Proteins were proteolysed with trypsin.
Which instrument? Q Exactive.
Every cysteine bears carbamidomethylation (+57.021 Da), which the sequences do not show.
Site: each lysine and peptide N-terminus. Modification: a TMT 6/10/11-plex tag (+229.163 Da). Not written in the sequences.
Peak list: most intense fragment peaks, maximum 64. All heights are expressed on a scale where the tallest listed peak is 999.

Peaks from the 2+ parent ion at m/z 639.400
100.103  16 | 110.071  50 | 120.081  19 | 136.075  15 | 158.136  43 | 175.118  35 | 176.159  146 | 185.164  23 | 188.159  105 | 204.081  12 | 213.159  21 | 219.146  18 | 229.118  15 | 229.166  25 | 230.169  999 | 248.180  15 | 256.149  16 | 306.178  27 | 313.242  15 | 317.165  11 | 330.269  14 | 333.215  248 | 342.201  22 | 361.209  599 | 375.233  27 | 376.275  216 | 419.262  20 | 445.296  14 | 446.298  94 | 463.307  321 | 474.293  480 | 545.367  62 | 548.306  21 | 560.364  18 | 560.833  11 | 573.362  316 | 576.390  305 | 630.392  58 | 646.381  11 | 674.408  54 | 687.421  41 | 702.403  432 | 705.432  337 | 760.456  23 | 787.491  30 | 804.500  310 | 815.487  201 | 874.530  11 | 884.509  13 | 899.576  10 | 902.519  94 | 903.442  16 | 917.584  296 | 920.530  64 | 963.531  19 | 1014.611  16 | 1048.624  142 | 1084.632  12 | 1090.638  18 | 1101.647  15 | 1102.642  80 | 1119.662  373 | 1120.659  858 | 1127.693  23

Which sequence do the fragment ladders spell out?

The neutral mass of the precursor (m/z 639.400, 2+) is 1276.785 Da.

y-ion ladder, read starting at the C-terminus, from H2O plus a proton (19.018):
y1 376.275: +357.257 = K(+229.16)
y2 463.307: +87.032 = S
y3 576.390: +113.083 = L/I
y4 705.432: +129.042 = E
y5 804.500: +99.068 = V
y6 917.584: +113.084 = L/I
Remaining mass between the last y ion and MH+: 360.21 = M with the terminal +229.16

b ions: N-terminus first, starting mass one proton (1.007):
b1 361.209: +360.202 = M with the terminal +229.16
b2 474.293: +113.084 = L/I
b3 573.362: +99.069 = V
b4 702.403: +129.041 = E
b5 815.487: +113.084 = L/I
b6 902.519: +87.032 = S
From the final b ion to the full peptide (MH+, water subtracted): 357.26 = K(+229.16)

Peptide match MLVELSK; calc. mass 1276.783 Da. Note that the steps do not separate L from I.

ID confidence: 0.99
Assigned peaks: 376.275 = y1, 463.307 = y2, 576.390 = y3, 705.432 = y4, 804.500 = y5, 917.584 = y6, 361.209 = b1, 474.293 = b2, 573.362 = b3, 702.403 = b4, 815.487 = b5, 902.519 = b6, 445.296 = y2-H2O, 687.421 = y4-H2O, 899.576 = y6-H2O, 884.509 = b6-H2O, 333.215 = a1, 446.298 = a2, 545.367 = a3, 674.408 = a4, 787.491 = a5, 874.530 = a6, 630.392 = precursor-H2O^2+, 185.164 = internal-LV-CO, 213.159 = internal-LV, 229.118 = internal-VE, 342.201 = internal-LVE, 230.169 = tag ion